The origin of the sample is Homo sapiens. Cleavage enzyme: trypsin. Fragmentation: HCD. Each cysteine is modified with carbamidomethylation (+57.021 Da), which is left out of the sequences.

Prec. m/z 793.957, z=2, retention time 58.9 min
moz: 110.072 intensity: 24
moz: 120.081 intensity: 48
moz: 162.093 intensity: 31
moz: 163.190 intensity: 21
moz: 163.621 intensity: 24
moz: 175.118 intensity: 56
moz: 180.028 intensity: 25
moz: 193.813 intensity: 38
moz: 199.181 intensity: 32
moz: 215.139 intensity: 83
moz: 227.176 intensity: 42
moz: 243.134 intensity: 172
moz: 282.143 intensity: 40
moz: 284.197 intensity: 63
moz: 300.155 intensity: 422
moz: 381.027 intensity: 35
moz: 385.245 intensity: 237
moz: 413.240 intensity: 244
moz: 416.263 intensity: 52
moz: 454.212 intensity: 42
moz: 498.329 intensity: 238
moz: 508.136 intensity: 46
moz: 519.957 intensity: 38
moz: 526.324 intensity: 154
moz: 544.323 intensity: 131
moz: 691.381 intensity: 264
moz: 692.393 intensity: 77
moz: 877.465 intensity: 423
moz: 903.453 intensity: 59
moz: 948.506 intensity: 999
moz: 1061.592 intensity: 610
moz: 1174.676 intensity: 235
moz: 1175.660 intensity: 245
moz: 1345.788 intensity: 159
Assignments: y1 +R (175.118), y3 +QI (416.263), y4 +Q (544.323), y5 +F (691.381), y6 +W (877.465), y7 +A (948.506), y8 +I (1061.592), y9 +L (1174.676), b2 +LE (243.134), b3 +G (300.155), b4 +L (413.240), b5 +L (526.324), b3-H2O (282.143), a2 (215.139), a4 (385.245), a5 (498.329), internal-LL-CO (199.181), internal-LL (227.176), internal-GLL (284.197), imm(F) (120.081)
Sequence: LEGLLIAWFQQIR
Posterior probability: 0.99
Modified residues: none
Chemical formula: C76H119N19O18
Backbone bonds with an ion: 10 of 12
Protein match: Major centromere autoantigen B (CENPB, P07199)
Position in protein: 77-89
Species: Homo sapiens
Order not shown by the fragments: L1-E2, Q11-I12